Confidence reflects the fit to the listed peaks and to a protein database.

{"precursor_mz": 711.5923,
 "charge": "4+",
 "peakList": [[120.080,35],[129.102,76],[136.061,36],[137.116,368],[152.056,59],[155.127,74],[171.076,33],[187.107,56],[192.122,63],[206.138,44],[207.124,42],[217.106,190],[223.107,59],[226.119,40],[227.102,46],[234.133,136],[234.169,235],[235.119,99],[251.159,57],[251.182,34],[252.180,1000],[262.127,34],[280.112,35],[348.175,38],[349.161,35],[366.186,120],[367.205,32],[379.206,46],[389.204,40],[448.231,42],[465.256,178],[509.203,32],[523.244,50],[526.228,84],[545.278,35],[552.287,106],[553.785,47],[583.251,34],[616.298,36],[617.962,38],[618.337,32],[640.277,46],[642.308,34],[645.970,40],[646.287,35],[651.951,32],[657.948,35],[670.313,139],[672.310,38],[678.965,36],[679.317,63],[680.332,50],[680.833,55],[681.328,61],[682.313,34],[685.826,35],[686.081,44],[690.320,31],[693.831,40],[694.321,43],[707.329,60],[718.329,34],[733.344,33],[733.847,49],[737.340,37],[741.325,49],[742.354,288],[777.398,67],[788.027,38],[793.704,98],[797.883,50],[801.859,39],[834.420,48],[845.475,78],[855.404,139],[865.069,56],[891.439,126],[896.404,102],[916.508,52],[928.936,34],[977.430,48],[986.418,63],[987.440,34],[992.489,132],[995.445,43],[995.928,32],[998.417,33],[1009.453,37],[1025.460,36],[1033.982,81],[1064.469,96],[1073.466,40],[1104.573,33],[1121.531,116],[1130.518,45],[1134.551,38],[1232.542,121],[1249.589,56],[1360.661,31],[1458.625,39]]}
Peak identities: 155.127 -> y1 +K[+8.0142], 252.180 -> y2 +P, 367.205 -> y3 +D, 552.287 -> y5 +GQ, 777.398 -> y7 +PQ, 389.204 -> y7²⁺, 834.420 -> y8 +G, 891.439 -> y9 +G, 992.489 -> y10 +T, 1121.531 -> y11 +E, 1249.589 -> y12 +Q, 693.831 -> y13²⁺ +H, 742.354 -> y14²⁺ +P, 855.404 -> y16²⁺ +PE, 928.936 -> y17²⁺ +F, 1073.466 -> y19²⁺ +EC[+57.0215], 793.704 -> y21³⁺ +PK[+8.0142], 865.069 -> y23³⁺ +DV, 251.159 -> b2 +NK[+8.0142], 366.186 -> b3 +D, 465.256 -> b4 +V, 1134.551 -> b9, 1360.661 -> b11 +PE, 680.833 -> b11²⁺, 797.883 -> b13²⁺ +PH, 617.962 -> b15³⁺ +QE, 1033.982 -> b18²⁺ +TGG, 137.116 -> y1-H2O, 234.169 -> y2-H2O, 733.344 -> y14-H2O²⁺, 733.847 -> y14-NH3²⁺, 1064.469 -> y19-H2O²⁺, 234.133 -> b2-NH3, 348.175 -> b3-H2O, 349.161 -> b3-NH3, 448.231 -> b4-NH3, 545.278 -> b5-NH3, 672.310 -> b11-NH3²⁺, 1025.460 -> b18-NH3²⁺, 707.329 -> precursor-NH3⁴⁺, 207.124 -> int PH-CO, 226.119 -> int PQ, 227.102 -> int PE, 235.119 -> int PH, 523.244 -> int PK[+8.0142]EC[+57.0215], 526.228 -> int PQGQD, 670.313 -> int PK[+8.0142]EC[+57.0215]F, 120.080 -> imm F, 681.328 -> b11²⁺ iso1, 694.321 -> y13²⁺ iso1
Ranking:
- NK[+8.0142]DVPK[+8.0142]EC[+57.0215]FPEPHQETGGPQGQDPK[+8.0142] 0.99
Theoretical neutral mass: 2842.3407 Da
Precursor error: -0.2 ppm
Matched intensity: 67%
Species: Homo sapiens
Precursor neutral mass: 2842.340 Da
Stretches of unproven order: N1-K2, P5-K6, E7-C8, P10-E11, P19-Q20, G21-Q22

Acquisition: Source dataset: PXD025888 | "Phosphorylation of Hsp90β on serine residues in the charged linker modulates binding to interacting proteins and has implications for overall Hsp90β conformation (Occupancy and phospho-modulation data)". Species: Homo sapiens. The data come from Orbitrap Fusion.